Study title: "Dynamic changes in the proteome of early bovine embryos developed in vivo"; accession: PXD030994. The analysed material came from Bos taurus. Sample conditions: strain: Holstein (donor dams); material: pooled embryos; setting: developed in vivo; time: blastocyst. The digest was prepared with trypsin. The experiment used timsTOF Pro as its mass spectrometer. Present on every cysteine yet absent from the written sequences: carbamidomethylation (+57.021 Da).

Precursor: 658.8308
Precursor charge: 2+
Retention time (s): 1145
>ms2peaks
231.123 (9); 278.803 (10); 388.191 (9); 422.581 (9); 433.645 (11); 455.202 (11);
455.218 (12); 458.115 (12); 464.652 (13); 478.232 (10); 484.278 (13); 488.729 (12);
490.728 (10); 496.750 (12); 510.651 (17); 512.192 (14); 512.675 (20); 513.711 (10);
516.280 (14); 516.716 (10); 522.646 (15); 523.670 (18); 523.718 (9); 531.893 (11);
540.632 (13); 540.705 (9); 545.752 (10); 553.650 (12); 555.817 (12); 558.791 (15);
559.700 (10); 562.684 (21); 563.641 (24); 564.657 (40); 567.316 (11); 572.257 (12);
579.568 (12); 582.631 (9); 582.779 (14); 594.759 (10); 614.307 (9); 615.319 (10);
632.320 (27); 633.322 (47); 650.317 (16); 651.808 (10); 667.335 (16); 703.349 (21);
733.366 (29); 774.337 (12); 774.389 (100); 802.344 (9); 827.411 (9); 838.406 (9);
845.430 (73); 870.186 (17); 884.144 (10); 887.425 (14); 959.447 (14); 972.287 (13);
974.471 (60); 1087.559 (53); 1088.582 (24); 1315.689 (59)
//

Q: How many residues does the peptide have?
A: It has 13 residues.

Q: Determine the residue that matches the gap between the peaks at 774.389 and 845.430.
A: Here the gap is 71.041, a match for alanine (A) with its residue mass of 71.037.

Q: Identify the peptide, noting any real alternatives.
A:
1. TQLEAAAPESTAK (0.99)

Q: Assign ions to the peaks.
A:
- 774.389: y8
- 845.430: y9
- 974.471: y10
- 1087.559: y11
- 632.320: y6
- 703.349: y7
- 650.317: prec-NH3²⁺
- 667.335: b7-H2O
- 455.218: b4-NH3
- 614.307: b6
- 827.411: y9-H2O

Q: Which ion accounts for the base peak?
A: m/z 774.389 is due to y8, that is, the last 8 residues (AAPESTAK), charge 1+.

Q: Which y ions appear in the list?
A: y6, y7, y8, y9, y10 and y11.